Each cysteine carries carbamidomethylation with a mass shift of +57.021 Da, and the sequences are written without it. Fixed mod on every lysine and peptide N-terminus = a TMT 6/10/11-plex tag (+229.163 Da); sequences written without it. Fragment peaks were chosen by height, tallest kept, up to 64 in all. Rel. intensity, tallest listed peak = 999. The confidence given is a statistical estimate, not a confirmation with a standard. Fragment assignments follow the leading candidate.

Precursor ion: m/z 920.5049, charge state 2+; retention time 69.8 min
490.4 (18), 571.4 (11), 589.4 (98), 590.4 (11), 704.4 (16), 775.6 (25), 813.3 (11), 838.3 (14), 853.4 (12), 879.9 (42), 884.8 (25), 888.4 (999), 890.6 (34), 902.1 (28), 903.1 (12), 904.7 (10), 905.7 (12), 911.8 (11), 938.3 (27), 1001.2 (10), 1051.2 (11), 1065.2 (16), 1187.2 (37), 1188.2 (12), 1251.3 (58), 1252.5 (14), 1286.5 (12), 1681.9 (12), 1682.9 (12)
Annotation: y4 at 589.4 | y4 M+1 at 590.4 | b6 at 902.1 | b6 M+1 at 903.1 | y7 at 938.3
Proposed sequence: VQNM[+15.9949]ALYADVGGK [99%]
PTMs: oxidation on M4
Calculated mass: 1838.9966 Da
Precursor error: -0.7 ppm
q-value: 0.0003
Protein: Translocon-associated protein subunit delta (SSR4, P51571)
Species: Homo sapiens
Measured neutral mass: 1838.995 Da
Order not fixed by the main ion series: V1-L6, Y7-D9, V10-K13

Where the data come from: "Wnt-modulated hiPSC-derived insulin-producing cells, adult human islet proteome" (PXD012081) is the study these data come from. Species of origin: Homo sapiens. Conditions of this sample: run type: fraction series; material: hiPSC-derived pancreatic endocrine cells and adult pancreatic islets (mixed in TMT pool); extract: basic pH reversed-phase peptide fraction. Protein digestion was performed with trypsin. Instrument used: Orbitrap Fusion. Fragmentation used: CID. Expect fragment mass errors of up to 0.5 m/z.